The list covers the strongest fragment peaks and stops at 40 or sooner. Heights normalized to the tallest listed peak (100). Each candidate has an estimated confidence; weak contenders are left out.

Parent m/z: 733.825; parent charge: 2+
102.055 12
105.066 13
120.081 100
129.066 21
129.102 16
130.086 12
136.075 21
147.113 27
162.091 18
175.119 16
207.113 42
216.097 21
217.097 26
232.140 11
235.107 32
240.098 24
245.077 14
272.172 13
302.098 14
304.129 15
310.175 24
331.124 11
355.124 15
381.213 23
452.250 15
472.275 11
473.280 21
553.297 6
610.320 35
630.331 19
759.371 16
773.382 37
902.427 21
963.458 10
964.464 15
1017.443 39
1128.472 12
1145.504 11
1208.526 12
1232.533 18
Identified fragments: 102.055 imm(E), 120.081 imm(F), 129.102 y1-H2O, 130.086 y1-NH3, 136.075 imm(Y), 147.113 y1, 207.113 a2, 216.097 int SQ, 217.097 b2-H2O, 235.107 b2, 245.077 int DE, 304.129 b3-H2O, 310.175 y2, 331.124 int SQD, 381.213 y3, 452.250 y4, 553.297 y5, 610.320 y6, 773.382 y7, 902.427 y8, 1017.443 y9, 1128.472 y10-NH3, 1145.504 y10, 1232.533 y11
Best candidate: FSSQDEYGTAAYK, 0.99
Formula: C65H91N15O24 | Calculated monoisotopic mass: 1465.6361 Da | Observed mass: 1465.635 Da

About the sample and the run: Species of origin: Nematostella vectensis. Protein cleavage by trypsin. These are HCD spectra acquired on Q Exactive.